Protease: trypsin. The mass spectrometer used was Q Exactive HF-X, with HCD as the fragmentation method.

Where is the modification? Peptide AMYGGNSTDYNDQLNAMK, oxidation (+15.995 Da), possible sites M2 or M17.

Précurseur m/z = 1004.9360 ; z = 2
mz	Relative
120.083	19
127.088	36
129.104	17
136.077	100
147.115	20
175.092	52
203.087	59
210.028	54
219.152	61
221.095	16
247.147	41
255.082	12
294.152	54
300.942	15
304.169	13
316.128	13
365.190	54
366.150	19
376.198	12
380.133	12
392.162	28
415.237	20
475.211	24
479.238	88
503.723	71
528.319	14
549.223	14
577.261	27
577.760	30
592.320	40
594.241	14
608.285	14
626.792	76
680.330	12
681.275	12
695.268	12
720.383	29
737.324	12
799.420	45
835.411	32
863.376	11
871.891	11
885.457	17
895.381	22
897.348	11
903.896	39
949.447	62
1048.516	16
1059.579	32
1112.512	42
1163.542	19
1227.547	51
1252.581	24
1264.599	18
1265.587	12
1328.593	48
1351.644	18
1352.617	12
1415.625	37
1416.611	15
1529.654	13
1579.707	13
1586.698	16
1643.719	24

It is M17, and not M2, that fits b2 at 203.087, y4 at 479.238 and y8 at 949.447. The modification is assigned to M17: AMYGGNSTDYNDQLNAM[Oxidation]K.

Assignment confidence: 99%
Annotated peaks:
y1-H2O	129.104
immonium Y	136.077
y1	147.115
a2	175.092
b2	203.087
internal-YG	221.095
y2	294.152
internal-GGNS	316.128
y3	365.190
b3	366.150
internal-YGGN	392.162
y4-CH4SO	415.237
y4	479.238
y5-CH4SO	528.319
y5	592.320
b6	594.241
b7	681.275
y6	720.383
y7	835.411
y16-CH4SO++	871.891
y8-CH4SO	885.457
y16-NH3++	895.381
b9	897.348
y16++	903.896
y8	949.447
y9-CH4SO	1048.516
y9	1112.512
y10-CH4SO	1163.542
y10	1227.547
y11-CH4SO	1264.599
y11	1328.593
y12	1415.625
y13	1529.654
y14	1586.698
y15	1643.719